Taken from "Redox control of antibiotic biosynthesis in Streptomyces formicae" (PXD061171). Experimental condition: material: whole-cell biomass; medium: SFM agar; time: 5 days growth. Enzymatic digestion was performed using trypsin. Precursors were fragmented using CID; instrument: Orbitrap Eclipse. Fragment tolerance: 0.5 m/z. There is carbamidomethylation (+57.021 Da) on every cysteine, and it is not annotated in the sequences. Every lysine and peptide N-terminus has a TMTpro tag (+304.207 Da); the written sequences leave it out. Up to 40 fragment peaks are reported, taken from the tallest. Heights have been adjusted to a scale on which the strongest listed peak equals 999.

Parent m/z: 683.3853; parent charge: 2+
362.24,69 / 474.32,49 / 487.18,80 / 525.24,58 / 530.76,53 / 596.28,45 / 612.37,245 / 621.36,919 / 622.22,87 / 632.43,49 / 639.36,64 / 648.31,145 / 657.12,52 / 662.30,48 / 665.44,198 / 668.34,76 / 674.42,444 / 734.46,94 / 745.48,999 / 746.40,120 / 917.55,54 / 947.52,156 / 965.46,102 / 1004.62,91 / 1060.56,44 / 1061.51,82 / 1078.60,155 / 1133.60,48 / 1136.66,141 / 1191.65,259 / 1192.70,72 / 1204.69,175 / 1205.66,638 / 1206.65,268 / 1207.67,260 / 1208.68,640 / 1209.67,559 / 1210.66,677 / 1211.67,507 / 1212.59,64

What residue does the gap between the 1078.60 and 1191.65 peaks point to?
The two peaks differ by 113.05; this matches leucine or isoleucine (L/I), residue mass 113.08.

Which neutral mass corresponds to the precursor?
Result 1364.756 Da; calc: (m/z − 1.00728) × 2.

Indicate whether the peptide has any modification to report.
No, none.

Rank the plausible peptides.
1. GSGDLSGSIIR	high

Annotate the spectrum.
[(362.24, "b1"), (621.36, "b4"), (622.22, "b4 13C"), (632.43, "y6"), (674.42, "p-H2O²⁺"), (734.46, "b5"), (745.48, "y7"), (746.40, "y7 13C"), (917.55, "y9"), (947.52, "b8-H2O"), (965.46, "b8"), (1004.62, "y10"), (1060.56, "b9-H2O"), (1078.60, "b9"), (1191.65, "b10"), (1192.70, "b10 13C")]

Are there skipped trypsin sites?
Missed sites: 0.

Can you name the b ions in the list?
b1, b4, b5, b8, b9 and b10.